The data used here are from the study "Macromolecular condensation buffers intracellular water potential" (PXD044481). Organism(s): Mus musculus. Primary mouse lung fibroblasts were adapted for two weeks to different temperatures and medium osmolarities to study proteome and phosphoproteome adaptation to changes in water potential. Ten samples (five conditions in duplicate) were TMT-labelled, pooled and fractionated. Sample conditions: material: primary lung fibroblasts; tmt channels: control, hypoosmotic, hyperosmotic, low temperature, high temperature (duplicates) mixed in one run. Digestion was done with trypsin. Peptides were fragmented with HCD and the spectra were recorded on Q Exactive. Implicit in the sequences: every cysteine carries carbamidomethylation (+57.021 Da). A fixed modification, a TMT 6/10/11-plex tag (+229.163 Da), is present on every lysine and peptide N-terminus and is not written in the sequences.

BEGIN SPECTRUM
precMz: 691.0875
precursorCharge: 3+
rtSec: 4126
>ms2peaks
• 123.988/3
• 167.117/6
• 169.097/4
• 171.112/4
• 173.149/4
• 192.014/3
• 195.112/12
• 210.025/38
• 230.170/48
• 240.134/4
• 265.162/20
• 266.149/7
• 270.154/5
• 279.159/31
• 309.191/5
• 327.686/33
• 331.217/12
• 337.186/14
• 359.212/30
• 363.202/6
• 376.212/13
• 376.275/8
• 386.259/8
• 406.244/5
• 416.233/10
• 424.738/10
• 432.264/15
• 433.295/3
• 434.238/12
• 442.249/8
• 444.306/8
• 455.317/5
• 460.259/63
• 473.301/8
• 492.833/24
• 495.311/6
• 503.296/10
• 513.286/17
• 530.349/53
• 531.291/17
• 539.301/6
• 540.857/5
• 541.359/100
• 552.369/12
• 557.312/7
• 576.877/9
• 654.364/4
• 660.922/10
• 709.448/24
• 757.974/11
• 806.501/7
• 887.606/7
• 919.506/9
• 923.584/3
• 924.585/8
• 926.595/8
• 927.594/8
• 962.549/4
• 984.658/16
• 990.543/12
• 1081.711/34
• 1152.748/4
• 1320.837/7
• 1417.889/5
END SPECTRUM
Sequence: ETPPPPAAPPKPGK, very strong, 99%
PTMs: only the fixed ones; Chemical formula: C88[13C]12H162N19[15N]3O24; Bonds covered: 12 of 13; Source protein: Ras association (RalGDS/AF-6) and pleckstrin homology domains 1 (Raph1, F2Z3U3); Protein positions: 1031-1044; Taxon: Mus musculus
Peaks accounted for: 376.275 (y(1) +K), 433.295 (y(2) +G), 530.349 (y(3) +P), 887.606 (y(4) +K), 444.306 (y(4)²⁺), 984.658 (y(5) +P), 492.833 (y(5)²⁺), 1081.711 (y(6) +P), 541.359 (y(6)²⁺), 1152.748 (y(7) +A), 576.877 (y(7)²⁺), 1320.837 (y(9) +PA), 660.922 (y(9)²⁺), 1417.889 (y(10) +P), 709.448 (y(10)²⁺), 757.974 (y(11)²⁺ +P), 806.501 (y(12)²⁺ +P), 359.212 (b(1) +E), 460.259 (b(2) +T), 557.312 (b(3) +P), 654.364 (b(4) +P), 919.506 (b(7) +PPA), 990.543 (b(8) +A), 442.249 (b(2)-H2O), 539.301 (b(3)-H2O), 331.217 (a(1)), 432.264 (a(2)), 962.549 (a(8)), 167.117 (int PP-CO), 169.097 (int PA), 195.112 (int PP), 240.134 (int PAA), 266.149 (int PPA), 337.186 (int PPAA), 363.202 (int PPPA), 434.238 (int PPPAA), 455.317 (int PK), 531.291 (int PPPPAA), 552.369 (int PPK), 230.170 (tag ion)